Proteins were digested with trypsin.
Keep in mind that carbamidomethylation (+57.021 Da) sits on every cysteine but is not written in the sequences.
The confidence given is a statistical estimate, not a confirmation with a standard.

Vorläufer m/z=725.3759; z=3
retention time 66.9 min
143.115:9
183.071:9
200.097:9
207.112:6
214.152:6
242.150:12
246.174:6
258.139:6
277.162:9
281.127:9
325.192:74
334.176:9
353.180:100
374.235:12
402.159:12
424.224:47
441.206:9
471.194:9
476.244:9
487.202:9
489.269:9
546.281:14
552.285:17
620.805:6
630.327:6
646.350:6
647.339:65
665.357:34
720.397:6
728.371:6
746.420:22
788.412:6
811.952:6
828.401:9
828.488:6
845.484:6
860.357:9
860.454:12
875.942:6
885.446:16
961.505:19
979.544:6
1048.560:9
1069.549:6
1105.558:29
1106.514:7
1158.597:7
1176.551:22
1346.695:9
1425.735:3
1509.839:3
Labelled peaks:
y2 +VK: 246.174
y3 +Q: 374.235
y4 +D: 489.269
y5 +G: 546.281
y6 +T: 647.339
y7 +V: 746.420
y8 +N: 860.454
y9 +T: 961.505
y10 +S: 1048.560
y11 +G: 1105.558
y12 +A: 1176.551
y14 +GI: 1346.695
y16²⁺ +LY: 811.952
y17²⁺ +Q: 875.942
b2 +(pyro)-QA: 183.071
b4 +GI: 353.180
b5 +A: 424.224
b6 +Q: 552.285
b7 +L: 665.357
b8 +Y: 828.401
b9 +G: 885.446
b11 +IA: 1069.549
y6-NH3: 630.327
y7-H2O: 728.371
y12-H2O: 1158.597
a4: 325.192
int(QL-CO): 214.152
int(QL): 242.150
int(LYG): 334.176
int(TGDQ): 402.159
int(AQLY): 476.244
Top hit: (pyro)-QAGIAQLYGIAGSTNVTGDQVK (confidence 99%)
Formula: C94H152N26O33 | Theoretical neutral mass: 2173.1015 Da | Mass error: +2.0 ppm | Explained intensity: 81% | Bonds covered: 18 of 21 | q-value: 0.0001 | Precursor neutral mass: 2173.106 Da